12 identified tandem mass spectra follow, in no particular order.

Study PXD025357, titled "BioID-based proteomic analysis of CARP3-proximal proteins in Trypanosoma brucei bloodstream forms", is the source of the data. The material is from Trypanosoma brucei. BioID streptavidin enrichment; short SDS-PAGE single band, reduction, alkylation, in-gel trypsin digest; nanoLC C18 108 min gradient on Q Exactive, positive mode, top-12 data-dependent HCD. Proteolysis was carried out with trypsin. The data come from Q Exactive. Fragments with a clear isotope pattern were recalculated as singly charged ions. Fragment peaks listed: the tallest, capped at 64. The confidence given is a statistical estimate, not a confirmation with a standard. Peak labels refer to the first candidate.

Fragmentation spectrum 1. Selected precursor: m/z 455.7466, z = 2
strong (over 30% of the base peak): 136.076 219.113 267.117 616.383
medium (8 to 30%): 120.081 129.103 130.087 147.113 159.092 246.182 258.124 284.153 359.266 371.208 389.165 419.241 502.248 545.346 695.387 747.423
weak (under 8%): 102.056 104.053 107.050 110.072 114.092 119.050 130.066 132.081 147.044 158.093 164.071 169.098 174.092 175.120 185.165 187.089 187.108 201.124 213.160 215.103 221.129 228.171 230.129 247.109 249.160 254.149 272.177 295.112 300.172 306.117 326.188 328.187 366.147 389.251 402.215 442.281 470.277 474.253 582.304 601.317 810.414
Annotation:
ion	m/z
imm(M)	104.05
y1-H2O	129.10
y1-NH3	130.09
imm(Y)	136.08
y1	147.11
imm(W)	159.09
int LV-CO	185.17
int LV	213.16
y2-H2O	228.17
int AW-CO	230.13
y2	246.18
int AW	258.12
a2	267.12
int WL-CO	272.18
b2	295.11
int WL	300.17
y3	359.27
b3	366.15
int AWL	371.21
int MAW	389.17
int AWLV	470.28
int MAWL	502.25
y4	545.35
y5	616.38
y6	747.42
Peptide call: YMAWLVK
Posterior probability: 99%
Other possibilities: n/a
Chemical formula: C45H67N9O9S; Precursor error: +0.4 ppm; Explained intensity: 67%; Bond coverage: 6 of 6

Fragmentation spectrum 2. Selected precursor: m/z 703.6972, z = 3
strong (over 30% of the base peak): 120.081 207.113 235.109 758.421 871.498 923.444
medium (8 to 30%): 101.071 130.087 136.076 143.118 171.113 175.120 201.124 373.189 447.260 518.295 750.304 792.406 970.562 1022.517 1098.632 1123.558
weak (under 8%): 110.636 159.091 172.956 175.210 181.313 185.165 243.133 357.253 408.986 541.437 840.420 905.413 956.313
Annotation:
ion	m/z
imm(Q)	101.07
imm(F)	120.08
int IG-CO	143.12
int IG	171.11
y1	175.12
a2	207.11
b2	235.11
int EI	243.13
int PFQ	373.19
b7-NH3	750.30
y7	758.42
y8	871.50
y9	970.56
y10	1098.63
Peptide call: SFFGVDNPFQVIGEINGLR
Posterior probability: 90%
Other possibilities: n/a
Chemical formula: C97H145N25O28; Precursor error: +0.3 ppm; Explained intensity: 60%; Bond coverage: 6 of 18

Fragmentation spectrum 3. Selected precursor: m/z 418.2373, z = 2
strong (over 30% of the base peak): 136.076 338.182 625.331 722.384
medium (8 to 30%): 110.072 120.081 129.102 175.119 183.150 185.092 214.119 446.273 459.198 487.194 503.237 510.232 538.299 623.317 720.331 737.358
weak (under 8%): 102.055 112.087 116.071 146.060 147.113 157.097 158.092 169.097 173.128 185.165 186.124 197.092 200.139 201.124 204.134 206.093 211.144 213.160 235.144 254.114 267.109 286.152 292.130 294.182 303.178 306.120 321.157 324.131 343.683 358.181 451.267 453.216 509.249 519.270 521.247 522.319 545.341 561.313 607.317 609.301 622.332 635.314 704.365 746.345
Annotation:
ion	m/z
imm(R-NH3)	112.09
imm(Y)	136.08
int PS-CO	157.10
y1-NH3	158.09
int SI-CO	173.13
y1	175.12
a2	183.15
int PS	185.09
int SI	201.12
b2	211.14
y2-NH3	321.16
y2	338.18
y3	451.27
y4	538.30
y5-H2O	607.32
y5	625.33
y6	722.38
Peptide call: LPSSIYR
Posterior probability: 99%
Other possibilities: n/a
Chemical formula: C38H62N10O11; Precursor error: +0.1 ppm; Explained intensity: 57%; Bond coverage: 6 of 6

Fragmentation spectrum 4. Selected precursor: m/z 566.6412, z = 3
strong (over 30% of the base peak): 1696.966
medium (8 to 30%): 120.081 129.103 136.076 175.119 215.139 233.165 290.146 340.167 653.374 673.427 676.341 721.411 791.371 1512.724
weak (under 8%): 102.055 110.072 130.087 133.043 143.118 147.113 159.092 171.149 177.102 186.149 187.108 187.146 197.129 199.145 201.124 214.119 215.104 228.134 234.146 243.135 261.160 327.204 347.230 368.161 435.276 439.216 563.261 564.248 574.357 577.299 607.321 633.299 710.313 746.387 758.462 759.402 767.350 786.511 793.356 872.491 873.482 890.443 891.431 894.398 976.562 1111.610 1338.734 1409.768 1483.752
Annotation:
ion	m/z
imm(E)	102.06
imm(H)	110.07
y1-H2O	129.10
y1-NH3	130.09
a2	143.12
y1	147.11
y2	234.15
y3	347.23
y8-H2O²⁺	435.28
y5	574.36
y6	673.43
b7	710.31
y7	786.51
b8-H2O	793.36
b9-H2O	894.40
Peptide call: GLSHEDATTIVNIISK
Posterior probability: 90%
Other possibilities: n/a
Chemical formula: C73H124N20O26; Precursor error: +1.3 ppm; Explained intensity: 15%; Bond coverage: 7 of 15

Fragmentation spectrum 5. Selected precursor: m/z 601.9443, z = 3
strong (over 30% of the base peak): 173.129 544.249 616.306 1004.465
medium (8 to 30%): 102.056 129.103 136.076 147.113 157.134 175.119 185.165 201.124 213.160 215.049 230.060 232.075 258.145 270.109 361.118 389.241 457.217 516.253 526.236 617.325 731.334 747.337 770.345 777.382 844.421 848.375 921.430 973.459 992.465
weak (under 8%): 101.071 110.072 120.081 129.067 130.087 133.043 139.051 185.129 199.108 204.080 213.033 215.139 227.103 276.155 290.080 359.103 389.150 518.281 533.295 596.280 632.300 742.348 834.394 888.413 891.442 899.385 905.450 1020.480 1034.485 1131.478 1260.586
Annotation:
ion	m/z
imm(Q)	101.07
imm(E)	102.06
y1-H2O	129.10
y1-NH3	130.09
imm(C(cam))	133.04
y1	147.11
y2-H2O	258.15
y2	276.16
int C[Carbamidomethyl]VE	389.15
y3	389.24
b4	457.22
a5	516.25
y4	518.28
b5-H2O	526.24
b5	544.25
y12²⁺	731.33
a7	742.35
b7	770.35
y6	777.38
y7-NH3	888.41
b8	899.39
y7	905.45
y8	1034.49
y10	1260.59
Peptide call: RGENSPEEQC[Carbamidomethyl]VEIEK
Posterior probability: 99%
Other possibilities: n/a
Chemical formula: C72H118N22O30S; Precursor error: +0.3 ppm; Explained intensity: 35%; Bond coverage: 10 of 14

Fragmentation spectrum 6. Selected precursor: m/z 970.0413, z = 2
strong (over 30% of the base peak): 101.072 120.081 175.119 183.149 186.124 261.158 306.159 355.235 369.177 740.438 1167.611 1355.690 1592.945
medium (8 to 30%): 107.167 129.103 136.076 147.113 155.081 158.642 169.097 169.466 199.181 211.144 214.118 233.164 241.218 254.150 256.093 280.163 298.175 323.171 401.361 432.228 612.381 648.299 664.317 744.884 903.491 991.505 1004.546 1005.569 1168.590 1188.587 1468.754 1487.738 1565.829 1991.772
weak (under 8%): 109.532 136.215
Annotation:
ion	m/z
imm(Q)	101.07
imm(F)	120.08
imm(Y)	136.08
y1	175.12
a2	233.16
b2	261.16
int PIS-H2O	280.16
int PIS	298.18
y5	612.38
y7	740.44
y8	903.49
y9	1004.55
y10	1167.61
y12	1355.69
y14	1565.83
Peptide call: FLLPISTYTYGAPIVQR
Posterior probability: 99%
Other possibilities: n/a
Chemical formula: C93H143N21O24; Precursor error: +3.4 ppm; Explained intensity: 42%; Bond coverage: 9 of 16

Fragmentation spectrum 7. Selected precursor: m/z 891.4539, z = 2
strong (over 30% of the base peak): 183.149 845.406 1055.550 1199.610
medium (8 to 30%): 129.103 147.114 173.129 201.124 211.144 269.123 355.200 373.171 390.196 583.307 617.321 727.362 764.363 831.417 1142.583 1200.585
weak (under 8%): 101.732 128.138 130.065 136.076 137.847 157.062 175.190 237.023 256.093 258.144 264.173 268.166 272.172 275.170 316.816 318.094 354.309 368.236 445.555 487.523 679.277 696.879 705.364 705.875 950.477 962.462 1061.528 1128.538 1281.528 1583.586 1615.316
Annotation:
ion	m/z
a2	173.13
int PI-CO	183.15
b2	201.12
int PI	211.14
b3	258.14
int PIG	268.17
y2	272.17
int PIGS	355.20
b4	373.17
b6	583.31
y14²⁺	705.36
b8	727.36
y8	845.41
y10	1055.55
y11	1142.58
y12	1199.61
Peptide call: SLGDPIGSPIPSSSSQPR
Posterior probability: 90%
Other possibilities: n/a
Chemical formula: C75H124N22O28; Precursor error: -1.3 ppm; Explained intensity: 67%; Bond coverage: 8 of 17

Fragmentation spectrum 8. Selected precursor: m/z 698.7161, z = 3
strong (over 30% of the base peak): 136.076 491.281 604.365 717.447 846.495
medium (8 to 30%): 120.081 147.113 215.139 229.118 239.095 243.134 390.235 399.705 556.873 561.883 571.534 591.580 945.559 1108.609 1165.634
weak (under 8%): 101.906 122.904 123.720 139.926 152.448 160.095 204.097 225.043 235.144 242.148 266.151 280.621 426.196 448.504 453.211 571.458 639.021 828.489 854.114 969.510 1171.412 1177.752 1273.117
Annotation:
ion	m/z
imm(Y)	136.08
y1	147.11
a2	215.14
int VE	229.12
int ALG	242.15
b2	243.13
y4	390.24
b4-H2O	426.20
y5	491.28
y6	604.37
y7	717.45
y8-H2O	828.49
y8	846.50
y9	945.56
y10	1108.61
y11	1165.63
Peptide call: IESNISTALGYVELLTGSVK
Posterior probability: 99%
Other possibilities: n/a
Chemical formula: C93H156N22O32; Precursor error: +0.4 ppm; Explained intensity: 69%; Bond coverage: 10 of 19

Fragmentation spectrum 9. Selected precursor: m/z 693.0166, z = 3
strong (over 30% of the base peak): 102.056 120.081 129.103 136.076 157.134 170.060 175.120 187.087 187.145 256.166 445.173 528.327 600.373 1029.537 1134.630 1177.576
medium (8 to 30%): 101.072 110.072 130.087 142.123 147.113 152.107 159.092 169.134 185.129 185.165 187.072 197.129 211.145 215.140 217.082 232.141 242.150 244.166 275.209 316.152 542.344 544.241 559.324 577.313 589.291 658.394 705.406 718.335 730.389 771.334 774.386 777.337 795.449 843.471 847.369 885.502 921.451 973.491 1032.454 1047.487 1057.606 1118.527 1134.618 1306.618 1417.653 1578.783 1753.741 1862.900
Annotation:
ion	m/z
imm(Q)	101.07
imm(E)	102.06
imm(F)	120.08
y1-H2O	129.10
y1-NH3	130.09
y1	147.11
a2	187.15
b2-H2O	197.13
b2	215.14
y2	275.21
int TDV	316.15
y10²⁺	589.29
y5	600.37
y13²⁺	774.39
y8	973.49
y10	1177.58
y11	1306.62
y12-NH3	1417.65
y16	1862.90
Peptide call: LTTDVLQEGFEEDPEVKK
Posterior probability: 90%
Other possibilities: n/a
Chemical formula: C91H145N21O34; Precursor error: +0.8 ppm; Explained intensity: 36%; Bond coverage: 8 of 17

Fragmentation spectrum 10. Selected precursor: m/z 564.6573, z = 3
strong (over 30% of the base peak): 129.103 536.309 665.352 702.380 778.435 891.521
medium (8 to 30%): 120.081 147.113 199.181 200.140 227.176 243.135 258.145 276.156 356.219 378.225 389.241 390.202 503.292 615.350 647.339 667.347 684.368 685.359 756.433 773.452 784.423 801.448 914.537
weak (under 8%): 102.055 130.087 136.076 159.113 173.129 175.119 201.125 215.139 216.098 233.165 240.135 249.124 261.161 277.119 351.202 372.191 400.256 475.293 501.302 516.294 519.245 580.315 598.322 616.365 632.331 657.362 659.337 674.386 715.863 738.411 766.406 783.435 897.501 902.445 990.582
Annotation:
ion	m/z
imm(E)	102.06
imm(F)	120.08
y1-H2O	129.10
y1-NH3	130.09
y1	147.11
int SL-CO	173.13
int LI-CO	199.18
b2	200.14
int SL	201.13
int LT	215.14
int TN	216.10
int LI	227.18
int FL-CO	233.17
int IE	243.14
int EF-CO	249.12
y2-H2O	258.15
int FL	261.16
y2	276.16
int EF	277.12
int LIE	356.22
int IEF-H2O	372.19
y3	389.24
int IEF	390.20
b4	400.26
b5	501.30
int EFLE	519.25
y4	536.31
b6-NH3	598.32
b6	615.35
y5-H2O	647.34
y5	665.35
a7	674.39
b7-H2O	684.37
b7-NH3	685.36
b7	702.38
y13-NH3²⁺	738.41
a8	773.45
y6	778.44
b8-H2O	783.44
b8-NH3	784.42
b8	801.45
y7	891.52
b9-NH3	897.50
b9	914.54
y8	990.58
Peptide call: AKSLTNSVLIEFLEK
Posterior probability: 99%
Other possibilities: n/a
Chemical formula: C77H130N18O24; Precursor error: -0.3 ppm; Explained intensity: 87%; Bond coverage: 12 of 14

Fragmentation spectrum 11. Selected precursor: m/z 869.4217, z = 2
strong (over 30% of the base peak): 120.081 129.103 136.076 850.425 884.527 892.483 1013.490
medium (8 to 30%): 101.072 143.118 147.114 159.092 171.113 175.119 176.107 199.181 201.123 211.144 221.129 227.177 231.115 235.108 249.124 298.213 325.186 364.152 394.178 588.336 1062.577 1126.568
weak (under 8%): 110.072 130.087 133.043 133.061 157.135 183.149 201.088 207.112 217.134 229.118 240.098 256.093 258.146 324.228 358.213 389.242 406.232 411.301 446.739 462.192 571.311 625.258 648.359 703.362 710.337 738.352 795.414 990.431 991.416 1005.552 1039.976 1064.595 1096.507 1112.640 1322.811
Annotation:
ion	m/z
imm(Q)	101.07
imm(F)	120.08
y1-H2O	129.10
y1-NH3	130.09
imm(Y)	136.08
y1	147.11
int AE	201.09
int YA-CO	207.11
a2	221.13
b2-H2O	231.12
int YA	235.11
b2	249.12
y2-H2O	258.15
int YAE	364.15
y3	389.24
b3-H2O	394.18
y5-NH3	571.31
y5	588.34
y6	703.36
y7	850.43
y8	1013.49
y9	1126.57
Peptide call: FTYAEIYFDQAIEK
Posterior probability: 99%
Other possibilities: n/a
Chemical formula: C83H116N16O25; Precursor error: -0.5 ppm; Explained intensity: 51%; Bond coverage: 8 of 13

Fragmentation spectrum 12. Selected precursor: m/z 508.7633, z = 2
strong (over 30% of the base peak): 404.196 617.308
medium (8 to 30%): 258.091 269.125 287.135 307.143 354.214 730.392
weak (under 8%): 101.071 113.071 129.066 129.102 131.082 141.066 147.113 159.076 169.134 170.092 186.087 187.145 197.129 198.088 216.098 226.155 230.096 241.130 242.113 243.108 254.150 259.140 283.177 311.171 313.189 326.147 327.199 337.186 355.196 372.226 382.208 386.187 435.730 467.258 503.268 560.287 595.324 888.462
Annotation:
ion	m/z
a2	101.07
b2	129.07
y1-H2O	129.10
int GT-CO	131.08
int GT-H2O	141.07
y1	147.11
int GT	159.08
int VP-CO	169.13
b3	186.09
int VP	197.13
int GGT-H2O	198.09
int GGT	216.10
int PC[Carbamidomethyl]-CO	230.10
int GVP	254.15
int PC[Carbamidomethyl]	258.09
a4	259.14
b4-H2O	269.13
b4	287.14
y2	307.14
int GGVP	311.17
b5-H2O	382.21
y3-H2O	386.19
y3	404.20
y9-H2O²⁺	435.73
y4	503.27
y5	560.29
b8-H2O	595.32
y6	617.31
y7	730.39
y9	888.46
Peptide call: AGGTIGGVPC[Carbamidomethyl]K
Posterior probability: 99%
Other possibilities: n/a
Chemical formula: C42H73N13O14S; Precursor error: -0.0 ppm; Explained intensity: 89%; Bond coverage: 9 of 10